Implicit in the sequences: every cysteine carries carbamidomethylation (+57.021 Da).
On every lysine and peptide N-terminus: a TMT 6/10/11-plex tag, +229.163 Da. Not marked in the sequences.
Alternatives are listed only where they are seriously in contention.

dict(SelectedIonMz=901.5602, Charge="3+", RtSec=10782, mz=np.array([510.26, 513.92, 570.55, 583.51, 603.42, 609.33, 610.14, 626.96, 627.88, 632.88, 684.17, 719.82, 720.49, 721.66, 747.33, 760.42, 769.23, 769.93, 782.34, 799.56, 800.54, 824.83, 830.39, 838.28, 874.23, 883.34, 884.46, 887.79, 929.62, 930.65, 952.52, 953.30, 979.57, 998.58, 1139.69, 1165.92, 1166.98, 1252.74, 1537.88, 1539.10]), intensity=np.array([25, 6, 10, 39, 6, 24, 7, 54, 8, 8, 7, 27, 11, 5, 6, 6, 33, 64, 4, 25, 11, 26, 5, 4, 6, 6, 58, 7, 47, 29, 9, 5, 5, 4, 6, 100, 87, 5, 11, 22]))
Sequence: TLAPAFVPLLN[Deamidated]AVPAVVPVNLK
Assignment confidence: 85%
Alternative assignments: something else (prob. 15%)
Mods: deamidation on N11; Formula: C124[13C]8H218N26[15N]2O31; Precursor mass error: +1.3 ppm; Bond coverage: 8 of 21; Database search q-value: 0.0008; Residues the ladder does not order: T1-V7, N11-A12, P14-V17, P18-V19, N20-K22
Ion assignments: y3 (603.42) | y5 (799.56) | y9 (1165.92) | y9(2+) (583.51) | y10(2+) (632.88) | y15(2+) (887.79) | b7 (929.62) | b8(2+) (513.92) | b9 (1139.69) | b9(2+) (570.55) | b10 (1252.74) | b10(2+) (626.96) | b12(2+) (719.82) | b13 (1537.88) | b13(2+) (769.93) | b17(2+) (952.52) | y7-18 (979.57) | b13-18(2+) (760.42) | a8 (998.58) | y5+i (800.54) | b7+i (930.65) | y9+i (1166.98)

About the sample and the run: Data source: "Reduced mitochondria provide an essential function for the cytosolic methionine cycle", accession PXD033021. Biological source: Paratrimastix pyriformis. Conditions of this sample: material: cells; tmt channels: differential centrifugation subcellular fractions (LOPIT). Digested with trypsin. MS2 spectra: CID, acquired on Orbitrap Fusion. Fragment m/z values are accurate only to about 0.5.